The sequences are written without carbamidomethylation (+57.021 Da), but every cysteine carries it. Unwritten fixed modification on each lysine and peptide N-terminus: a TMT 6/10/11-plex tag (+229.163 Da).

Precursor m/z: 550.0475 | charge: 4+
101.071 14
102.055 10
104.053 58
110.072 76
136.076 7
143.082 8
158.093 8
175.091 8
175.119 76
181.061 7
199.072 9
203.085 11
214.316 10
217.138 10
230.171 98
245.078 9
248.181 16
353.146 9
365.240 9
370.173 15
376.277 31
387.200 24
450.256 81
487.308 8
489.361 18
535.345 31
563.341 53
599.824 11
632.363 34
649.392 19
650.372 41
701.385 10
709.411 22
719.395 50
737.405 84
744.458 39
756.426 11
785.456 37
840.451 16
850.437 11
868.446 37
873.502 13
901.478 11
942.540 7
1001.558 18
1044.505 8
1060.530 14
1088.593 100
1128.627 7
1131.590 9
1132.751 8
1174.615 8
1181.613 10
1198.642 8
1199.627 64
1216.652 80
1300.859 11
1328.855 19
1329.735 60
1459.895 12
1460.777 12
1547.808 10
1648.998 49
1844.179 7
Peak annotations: 175.119 = y1 +R, 387.200 = y3 +PD, 744.458 = y4 +K, 873.502 = y5 +E, 1001.558 = y6 +Q, 1088.593 = y7 +S, 1216.652 = y8 +Q, 1329.735 = y9 +I, 1460.777 = y10 +M, 1547.808 = y11 +S, 450.256 = b2 +YG, 563.341 = b3 +I, 650.372 = b4 +S, 737.405 = b5 +S, 868.446 = b6 +M, 158.093 = y1-NH3, 370.173 = y3-NH3, 1198.642 = y8-H2O, 1199.627 = y8-NH3, 599.824 = y8-H2O^2, 632.363 = b4-H2O, 719.395 = b5-H2O, 850.437 = b6-H2O, 365.240 = a1, 535.345 = a3, 709.411 = a5, 840.451 = a6, 487.308 = int. EK, 101.071 = imm. Q, 102.055 = imm. E, 104.053 = imm. M, 136.076 = imm. Y, 230.171 = tag ion
Peptide: YGISSMIQSQEKPDR, very strong, 99%
Precursor mass error: -0.3 ppm
Matched intensity: 72%
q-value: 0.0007
Protein: Aspartate--tRNA ligase, cytoplasmic (DARS1, P14868)
Position in protein: 29-43
Taxon: Homo sapiens
Precursor neutral mass: 2196.161 Da

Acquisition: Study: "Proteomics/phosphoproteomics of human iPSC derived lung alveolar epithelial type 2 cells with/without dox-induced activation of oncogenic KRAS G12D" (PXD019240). The sample was prepared from Homo sapiens. The protease used was trypsin. Acquisition was done on Q Exactive HF-X. These are deconvoluted peaks, so an ion of higher charge, the precursor included, can appear at its 1+ m/z.